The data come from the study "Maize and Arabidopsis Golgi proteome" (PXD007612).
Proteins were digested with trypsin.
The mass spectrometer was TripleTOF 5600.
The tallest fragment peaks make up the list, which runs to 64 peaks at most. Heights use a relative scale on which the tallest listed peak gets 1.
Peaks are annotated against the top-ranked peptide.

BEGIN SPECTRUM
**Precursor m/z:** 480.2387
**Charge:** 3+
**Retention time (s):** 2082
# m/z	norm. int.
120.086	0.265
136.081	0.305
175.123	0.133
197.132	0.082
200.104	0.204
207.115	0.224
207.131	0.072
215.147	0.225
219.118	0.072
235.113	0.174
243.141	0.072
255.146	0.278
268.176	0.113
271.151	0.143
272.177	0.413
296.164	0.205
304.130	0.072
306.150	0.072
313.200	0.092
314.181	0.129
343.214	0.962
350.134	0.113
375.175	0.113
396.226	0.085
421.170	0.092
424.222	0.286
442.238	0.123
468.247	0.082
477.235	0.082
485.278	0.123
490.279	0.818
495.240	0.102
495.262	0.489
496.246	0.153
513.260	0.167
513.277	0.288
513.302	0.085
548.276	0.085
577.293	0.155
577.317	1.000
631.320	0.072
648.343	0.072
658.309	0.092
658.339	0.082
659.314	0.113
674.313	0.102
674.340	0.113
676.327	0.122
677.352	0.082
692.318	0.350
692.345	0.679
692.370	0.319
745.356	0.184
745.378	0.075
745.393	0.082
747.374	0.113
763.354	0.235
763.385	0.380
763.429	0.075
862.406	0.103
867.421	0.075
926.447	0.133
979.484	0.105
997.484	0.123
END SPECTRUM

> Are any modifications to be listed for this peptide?
Modifications to report: none.

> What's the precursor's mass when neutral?
First m/z − 1.00728, then × 3: 1437.694 Da.

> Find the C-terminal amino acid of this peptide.
Arginine, written R.

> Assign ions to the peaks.
175.123 is y1 +R; 272.177 is y2 +P; 343.214 is y3 +A; 490.279 is y4 +F; 577.317 is y5 +S; 692.345 is y6 +D; 763.385 is y7 +A; 926.447 is y8 +Y; 997.484 is y9 +A; 243.141 is b2 +EI; 314.181 is b3 +A; 442.238 is b4 +Q; 513.260 is b5 +A; 676.327 is b6 +Y; 747.374 is b7 +A; 862.406 is b8 +D; 255.146 is y2-NH3; 674.340 is y6-H2O; 745.356 is y7-H2O; 979.484 is y9-H2O; 296.164 is b3-H2O; 424.222 is b4-H2O; 495.262 is b5-H2O; 496.246 is b5-NH3; 658.339 is b6-H2O; 659.314 is b6-NH3; 215.147 is a2; 485.278 is a5; 648.343 is a6; 200.104 is internal-AQ; 207.115 is internal-AY-CO; 219.118 is internal-FA; 235.113 is internal-AY; 306.150 is internal-AYA; 350.134 is internal-YAD; 136.081 is immonium Y

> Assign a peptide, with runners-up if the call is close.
{"EIAQAYADSFAPR": "almost certain, 99%"}

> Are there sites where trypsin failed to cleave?
No missed sites.

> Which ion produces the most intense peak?
The ion y5 gives the peak at m/z 577.317; it corresponds to the last 5 residues (SFAPR), charge 1+.

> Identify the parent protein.
Delta(24)-sterol reductase (DIM_0, A0A3L6EK11, Zea mays), residues 249 to 261; it is shared, with other genes numbering 2.